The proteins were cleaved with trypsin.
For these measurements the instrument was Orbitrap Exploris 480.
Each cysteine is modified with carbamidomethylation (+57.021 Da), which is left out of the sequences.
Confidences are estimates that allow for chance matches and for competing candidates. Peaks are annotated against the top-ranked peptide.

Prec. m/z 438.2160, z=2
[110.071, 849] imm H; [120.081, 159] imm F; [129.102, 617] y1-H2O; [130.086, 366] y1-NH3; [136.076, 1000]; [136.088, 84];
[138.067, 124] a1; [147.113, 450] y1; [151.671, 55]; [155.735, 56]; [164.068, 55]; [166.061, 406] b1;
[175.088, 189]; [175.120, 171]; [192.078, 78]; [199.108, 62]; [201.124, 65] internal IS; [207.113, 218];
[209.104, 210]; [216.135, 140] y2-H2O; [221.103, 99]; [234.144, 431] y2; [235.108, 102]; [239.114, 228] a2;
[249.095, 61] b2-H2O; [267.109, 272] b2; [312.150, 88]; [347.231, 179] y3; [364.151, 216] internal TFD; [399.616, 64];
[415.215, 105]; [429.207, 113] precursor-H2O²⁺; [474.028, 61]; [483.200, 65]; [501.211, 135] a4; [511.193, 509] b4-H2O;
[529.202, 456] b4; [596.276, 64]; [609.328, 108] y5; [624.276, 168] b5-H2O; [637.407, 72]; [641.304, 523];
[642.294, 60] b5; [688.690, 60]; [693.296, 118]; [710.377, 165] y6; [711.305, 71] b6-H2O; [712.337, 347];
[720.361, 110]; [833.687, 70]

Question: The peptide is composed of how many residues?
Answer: 7 residues in total.

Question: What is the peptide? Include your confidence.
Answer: (fo)-HTFDISK (90%)

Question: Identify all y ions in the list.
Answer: y1, y2, y3, y5 and y6.